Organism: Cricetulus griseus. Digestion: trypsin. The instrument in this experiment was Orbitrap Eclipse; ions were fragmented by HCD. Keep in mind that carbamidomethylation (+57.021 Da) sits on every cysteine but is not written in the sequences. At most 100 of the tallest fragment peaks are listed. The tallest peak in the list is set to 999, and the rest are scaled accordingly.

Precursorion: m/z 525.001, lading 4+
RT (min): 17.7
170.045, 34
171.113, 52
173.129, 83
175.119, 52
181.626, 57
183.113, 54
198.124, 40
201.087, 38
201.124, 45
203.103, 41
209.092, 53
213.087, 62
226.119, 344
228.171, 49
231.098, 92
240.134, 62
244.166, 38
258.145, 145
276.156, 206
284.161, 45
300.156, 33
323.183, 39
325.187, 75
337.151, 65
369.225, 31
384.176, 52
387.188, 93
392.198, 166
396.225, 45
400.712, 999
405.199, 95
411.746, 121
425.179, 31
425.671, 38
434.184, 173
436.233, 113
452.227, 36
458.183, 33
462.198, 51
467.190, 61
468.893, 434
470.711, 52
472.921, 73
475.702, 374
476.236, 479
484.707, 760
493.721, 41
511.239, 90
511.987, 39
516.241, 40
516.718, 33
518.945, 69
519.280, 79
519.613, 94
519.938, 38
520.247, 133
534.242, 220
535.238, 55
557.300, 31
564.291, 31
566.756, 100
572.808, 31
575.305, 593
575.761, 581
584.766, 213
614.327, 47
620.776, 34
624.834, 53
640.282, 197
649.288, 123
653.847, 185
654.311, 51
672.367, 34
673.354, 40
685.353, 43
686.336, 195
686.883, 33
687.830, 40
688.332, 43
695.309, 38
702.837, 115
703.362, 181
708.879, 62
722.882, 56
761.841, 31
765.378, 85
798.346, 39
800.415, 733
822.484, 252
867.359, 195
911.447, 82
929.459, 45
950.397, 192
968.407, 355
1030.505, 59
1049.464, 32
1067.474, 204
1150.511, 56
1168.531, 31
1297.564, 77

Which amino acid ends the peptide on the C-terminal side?
K = lysine.

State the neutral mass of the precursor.
First m/z − 1.00728, then × 4: 2095.975 Da.

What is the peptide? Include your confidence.
1) KGHEENGDTVTEPQVAEEK, probability 99%

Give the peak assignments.
ion	m/z
int VA	171.113
int TV-CO	173.129
int TV-H2O	183.113
int PQ-CO	198.124
int AE	201.087
int TV	201.124
y3^2+	203.103
int TE-H2O	213.087
int PQ	226.119
int TE	231.098
y2-H2O	258.145
y2	276.156
int VAE	300.156
b3	323.183
int PQV	325.187
y3-H2O	387.188
y7-NH3^2+	392.198
int PQVA	396.225
y7^2+	400.712
y3	405.199
b8-H2O^2+	425.179
b8-NH3^2+	425.671
b8^2+	434.184
b4	452.227
b9-H2O^2+	475.702
y4	476.236
b9^2+	484.707
b10^2+	534.242
y5	575.305
b11-H2O^2+	575.761
b11^2+	584.766
b12-H2O^2+	640.282
b12^2+	649.288
int PQVAEE	654.311
y6-H2O	685.353
y6-NH3	686.336
b6	695.309
y6	703.362
b14^2+	761.841
y7	800.415
b8	867.359
y8-H2O	911.447
y8	929.459
b9-H2O	950.397
b9	968.407
y9	1030.505
b10-H2O	1049.464
b10	1067.474
b11-H2O	1150.511
b11	1168.531
b12	1297.564

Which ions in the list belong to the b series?
b3, b4, b6, b8, b9, b10, b11, b12 and b14.

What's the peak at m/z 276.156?
m/z: 276.156 | Ion: y2 | Description: the last 2 residues (EK), charge 1+